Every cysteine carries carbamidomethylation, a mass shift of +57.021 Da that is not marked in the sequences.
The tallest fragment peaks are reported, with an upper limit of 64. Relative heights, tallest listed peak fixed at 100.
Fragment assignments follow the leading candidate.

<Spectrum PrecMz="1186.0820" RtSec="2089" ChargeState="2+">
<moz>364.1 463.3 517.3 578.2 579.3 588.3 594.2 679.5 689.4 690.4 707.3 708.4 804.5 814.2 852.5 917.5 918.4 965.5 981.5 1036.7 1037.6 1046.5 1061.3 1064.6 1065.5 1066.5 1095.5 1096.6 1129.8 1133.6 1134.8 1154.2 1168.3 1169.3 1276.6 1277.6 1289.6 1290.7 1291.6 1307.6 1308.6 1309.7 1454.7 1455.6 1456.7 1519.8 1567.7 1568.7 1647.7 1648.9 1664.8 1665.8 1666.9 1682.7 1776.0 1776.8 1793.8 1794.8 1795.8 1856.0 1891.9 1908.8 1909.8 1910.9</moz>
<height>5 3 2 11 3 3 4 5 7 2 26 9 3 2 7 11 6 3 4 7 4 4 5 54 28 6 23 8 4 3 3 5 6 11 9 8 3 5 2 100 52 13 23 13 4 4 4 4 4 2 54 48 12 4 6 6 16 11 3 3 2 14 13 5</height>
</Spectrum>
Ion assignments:
m/z 517.3: y4
m/z 588.3: y5
m/z 852.5: y7
m/z 981.5: y8
m/z 1095.5: y9
m/z 1307.6: y11
m/z 1454.7: y12
m/z 1567.7: y13
m/z 1664.8: y14
m/z 1793.8: y15
m/z 1908.8: y16
m/z 1129.8: y19^2
m/z 364.1: b3
m/z 463.3: b4
m/z 578.2: b5
m/z 707.3: b6
m/z 804.5: b7
m/z 917.5: b8
m/z 1064.6: b9
m/z 1276.6: b11
m/z 1519.8: b13
m/z 1682.7: b14
m/z 1289.6: y11-H2O
m/z 1647.7: y14-NH3
m/z 1891.9: y16-NH3
m/z 1046.5: b9-H2O
m/z 679.5: a6
m/z 1036.7: a9
m/z 1133.6: a10
m/z 579.3: b5 isotope
m/z 708.4: b6 isotope
m/z 918.4: b8 isotope
m/z 1065.5: b9 isotope
m/z 1096.6: y9 isotope
m/z 1277.6: b11 isotope
m/z 1308.6: y11 isotope
m/z 1455.6: y12 isotope
m/z 1568.7: y13 isotope
m/z 1648.9: y14-NH3 isotope
m/z 1665.8: y14 isotope
m/z 1794.8: y15 isotope
m/z 1909.8: y16 isotope
Peptide candidates:
* LHLVDEPLFPDNEYTANIDR (firm, 99%)
Formula: C106H159N27O35 | Monoisotopic mass: 2370.1492 Da | Error: +0.1 ppm | Matched intensity: 84% | Backbone bonds with an ion: 14 of 19 | From protein: ESX-3 secretion system protein EccC3 (eccC3, P9WNA9) | Position in protein: 1142-1161 | Order not fixed by the main ion series: H2-L3, P10-D11, N17-R20

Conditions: Sampled organism(s): Mycobacterium tuberculosis variant bovis BCG. Recorded for this sample: strain: BCG; material: membrane vesicles; extract: SDS-PAGE in-gel tryptic digest. Cleaved with trypsin. For these measurements the instrument was LTQ Orbitrap Velos Pro. Low-resolution MS/MS; allow 0.5 m/z on fragment masses.